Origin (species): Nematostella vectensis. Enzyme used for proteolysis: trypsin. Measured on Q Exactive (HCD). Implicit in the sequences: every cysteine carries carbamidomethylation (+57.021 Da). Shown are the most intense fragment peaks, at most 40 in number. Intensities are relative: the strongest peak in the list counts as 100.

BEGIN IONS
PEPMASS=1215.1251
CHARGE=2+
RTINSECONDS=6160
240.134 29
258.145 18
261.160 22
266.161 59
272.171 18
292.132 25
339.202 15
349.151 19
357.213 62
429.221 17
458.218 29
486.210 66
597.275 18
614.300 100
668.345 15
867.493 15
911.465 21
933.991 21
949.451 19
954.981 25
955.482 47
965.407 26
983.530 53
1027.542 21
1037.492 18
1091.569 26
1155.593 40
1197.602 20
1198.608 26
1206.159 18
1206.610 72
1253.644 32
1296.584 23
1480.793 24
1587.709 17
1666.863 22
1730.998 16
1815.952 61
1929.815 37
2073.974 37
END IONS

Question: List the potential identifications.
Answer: NAYHKPSINLDKVWSLVSEQT
Confidence: high, 99%

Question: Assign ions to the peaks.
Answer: 949.45: y(8)+ | 1815.95: y(16)+ | 349.15: b(3)+ | 486.21: b(4)+ | 614.30: b(5)+ | 911.47: b(8)+ | 1253.64: b(11)+ | 1480.79: b(13)+ | 1666.86: b(14)+ | 933.99: b(16)++ | 983.53: b(17)++ | 1091.57: b(19)++ | 1155.59: b(20)++ | 597.28: b(5)-NH3+ | 458.22: a(4)+ | 1206.61: precursor-NH3++ | 266.16: internal HK | 357.21: internal LDK | 429.22: internal YHK

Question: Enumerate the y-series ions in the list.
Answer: y8 and y16.

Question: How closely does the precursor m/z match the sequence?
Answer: Calc. m/z 1215.1266, error -1.2 ppm.

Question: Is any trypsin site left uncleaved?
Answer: The count is 1, after K12.